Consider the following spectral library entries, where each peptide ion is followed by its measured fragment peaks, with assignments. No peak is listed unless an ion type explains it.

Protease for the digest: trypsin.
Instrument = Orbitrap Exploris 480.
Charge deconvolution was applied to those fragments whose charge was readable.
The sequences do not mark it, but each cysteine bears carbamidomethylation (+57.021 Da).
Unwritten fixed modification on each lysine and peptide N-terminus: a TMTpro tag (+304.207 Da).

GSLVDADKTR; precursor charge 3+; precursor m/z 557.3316
#1 175.12/38 = y(1)
#2 305.21/21 = cleaved tag
#3 354.74/29 = y(3)++
#4 562.35/18 = b(3)
#5 708.46/7 = y(3)
#6 776.45/24 = b(5)
#7 894.53/100 = y(5)
#8 1009.56/19 = y(6)
#9 1108.63/11 = y(7)
Certainty: very likely, 90%